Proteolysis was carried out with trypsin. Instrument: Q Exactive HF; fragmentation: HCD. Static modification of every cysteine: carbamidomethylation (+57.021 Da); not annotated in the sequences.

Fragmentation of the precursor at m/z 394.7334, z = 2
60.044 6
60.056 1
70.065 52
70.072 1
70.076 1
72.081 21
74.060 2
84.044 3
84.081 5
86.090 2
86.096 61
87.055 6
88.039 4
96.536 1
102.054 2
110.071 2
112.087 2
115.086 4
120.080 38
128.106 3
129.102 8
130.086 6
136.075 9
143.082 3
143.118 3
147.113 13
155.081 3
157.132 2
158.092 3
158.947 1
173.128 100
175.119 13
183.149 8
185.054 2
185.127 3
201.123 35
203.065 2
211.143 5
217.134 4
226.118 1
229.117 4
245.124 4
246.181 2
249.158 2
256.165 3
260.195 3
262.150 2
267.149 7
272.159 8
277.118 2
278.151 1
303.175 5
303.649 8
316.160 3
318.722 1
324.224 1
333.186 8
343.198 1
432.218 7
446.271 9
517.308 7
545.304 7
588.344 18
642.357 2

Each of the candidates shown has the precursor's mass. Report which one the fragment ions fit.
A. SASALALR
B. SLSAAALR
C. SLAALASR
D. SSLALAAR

(C)
For the b and y ions, the match counts are 1 for A, 3 for B, 9 for C and 1 for D.

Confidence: confident, 99%
Assigned peaks: {"175.119": "y(1)", "262.150": "y(2)", "333.186": "y(3)", "446.271": "y(4)", "517.308": "y(5)", "588.344": "y(6)", "201.123": "b(2)", "272.159": "b(3)", "343.198": "b(4)", "158.092": "y(1)-17", "245.124": "y(2)-17", "316.160": "y(3)-17", "60.044": "a(1)", "173.128": "a(2)", "115.086": "int(AA-28)", "143.082": "int(AA)", "157.132": "int(LA-28)", "185.127": "int(LA)", "256.165": "int(LAA)", "86.096": "imm. L/I", "112.087": "imm. R-17"}